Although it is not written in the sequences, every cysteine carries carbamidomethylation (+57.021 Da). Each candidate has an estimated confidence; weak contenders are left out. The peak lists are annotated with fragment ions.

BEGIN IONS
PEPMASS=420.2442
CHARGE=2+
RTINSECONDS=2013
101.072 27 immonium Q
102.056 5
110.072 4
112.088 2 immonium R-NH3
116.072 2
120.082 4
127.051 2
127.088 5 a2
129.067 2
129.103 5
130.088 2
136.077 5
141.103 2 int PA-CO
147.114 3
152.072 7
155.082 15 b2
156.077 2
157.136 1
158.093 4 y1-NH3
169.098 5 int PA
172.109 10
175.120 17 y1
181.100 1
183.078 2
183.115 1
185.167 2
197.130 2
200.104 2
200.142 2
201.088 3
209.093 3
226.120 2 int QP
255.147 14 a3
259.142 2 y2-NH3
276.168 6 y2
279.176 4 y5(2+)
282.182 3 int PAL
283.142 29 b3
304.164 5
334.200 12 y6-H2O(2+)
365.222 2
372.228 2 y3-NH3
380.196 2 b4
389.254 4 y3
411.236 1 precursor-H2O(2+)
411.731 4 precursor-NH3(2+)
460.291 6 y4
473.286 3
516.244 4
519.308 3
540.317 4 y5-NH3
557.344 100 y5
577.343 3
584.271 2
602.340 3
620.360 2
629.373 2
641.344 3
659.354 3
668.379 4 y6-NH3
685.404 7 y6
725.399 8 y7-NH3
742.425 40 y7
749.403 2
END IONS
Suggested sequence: PGQPALTR, 0.99
PTMs: none
Chemical formula: C36H62N12O11
Monoisotopic mass: 838.4661 Da
Error: +9.2 ppm
Explained intensity: 76%
Backbone bonds with an ion: 7 of 7
Precursor neutral mass: 838.474 Da
Order taken from the database: none

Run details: Biological source: Homo sapiens. Conditions of this sample: method: Q Exactive, LC-MS/MS. Digestion protease: trypsin. Fragmentation: HCD.